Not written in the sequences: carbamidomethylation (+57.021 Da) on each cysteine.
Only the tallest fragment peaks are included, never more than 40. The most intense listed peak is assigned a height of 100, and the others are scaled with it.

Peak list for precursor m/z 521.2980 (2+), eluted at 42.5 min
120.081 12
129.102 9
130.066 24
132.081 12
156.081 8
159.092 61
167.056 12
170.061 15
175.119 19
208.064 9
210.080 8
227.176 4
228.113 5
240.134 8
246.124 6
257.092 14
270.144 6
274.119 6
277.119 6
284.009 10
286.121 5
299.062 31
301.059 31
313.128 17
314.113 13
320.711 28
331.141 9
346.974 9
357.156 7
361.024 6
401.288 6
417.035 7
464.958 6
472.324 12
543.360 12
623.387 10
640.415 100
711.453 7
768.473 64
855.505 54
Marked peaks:
159.092: imm W
175.119: y1+
227.176: internal LL
240.134: internal APA
246.124: a2+
274.119: b2+
313.128: b3-H2O+
320.711: y6++
331.141: b3+
401.288: y3+
472.324: y4+
543.360: y5+
623.387: y6-NH3+
640.415: y6+
711.453: y7+
768.473: y8+
855.505: y9+
Ranking: {"WSGAPAALLR": "confident, 99%"}
PTMs: none
Monoisotopic mass: 1040.5767 Da
Precursor error: +4.5 ppm
Matched intensity: 61%
Bonds covered: 8 of 9
Source protein: Rab11 family-interacting protein 4 (RAB11FIP4, Q86YS3)
Location: 7-16
Measured neutral mass: 1040.581 Da
Residues the ladder does not order: none

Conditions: The sample analysed here came from Homo sapiens. Frag. method: HCD.